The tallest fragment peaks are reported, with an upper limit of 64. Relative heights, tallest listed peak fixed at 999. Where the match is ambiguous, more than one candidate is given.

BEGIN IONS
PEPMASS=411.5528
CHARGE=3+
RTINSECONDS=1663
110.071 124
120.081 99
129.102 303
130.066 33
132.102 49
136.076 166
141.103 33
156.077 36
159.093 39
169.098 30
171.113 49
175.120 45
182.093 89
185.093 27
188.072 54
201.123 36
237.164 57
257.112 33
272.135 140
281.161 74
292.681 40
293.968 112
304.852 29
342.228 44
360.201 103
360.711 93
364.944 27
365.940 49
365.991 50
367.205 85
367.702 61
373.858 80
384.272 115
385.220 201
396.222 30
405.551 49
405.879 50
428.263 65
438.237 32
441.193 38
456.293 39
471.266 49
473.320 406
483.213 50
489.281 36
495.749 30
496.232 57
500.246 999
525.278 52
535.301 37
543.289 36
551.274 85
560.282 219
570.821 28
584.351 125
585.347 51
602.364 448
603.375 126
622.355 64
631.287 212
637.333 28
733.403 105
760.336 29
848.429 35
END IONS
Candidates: {"RDLDMEGRKI": 0.99}
PTMs: none | Calculated monoisotopic mass: 1231.6343 Da | Mass error: +1.8 ppm | Bonds covered: 6 of 9 | Protein: Phosphatidylcholine transfer protein (PCTP, Q9UKL6) | Organism: Homo sapiens | Stretches of unproven order: R1-D2, G7-K9
Ion assignments: y1 at 132.102; y4²⁺ at 237.164; b2 at 272.135; y5-H2O²⁺ at 292.681; int GRK at 342.228; y6²⁺ at 367.205; b3 at 385.220; p-H2O³⁺ at 405.551; p-NH3³⁺ at 405.879; y4-NH3 at 456.293; int EGRK at 471.266; y4 at 473.320; b4 at 500.246; b9²⁺ at 551.274; y5-H2O at 584.351; y5 at 602.364; b5 at 631.287; y6 at 733.403; b6 at 760.336; y7 at 848.429

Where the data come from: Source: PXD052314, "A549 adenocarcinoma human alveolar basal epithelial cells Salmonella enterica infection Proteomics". Species in the dataset: Escherichia coli and Homo sapiens. The sample: strain: A549; material: cells. The spectra come from peptides that were not subjected to protease digestion. Fragmentation was carried out by HCD, with Orbitrap Exploris 480 as the instrument.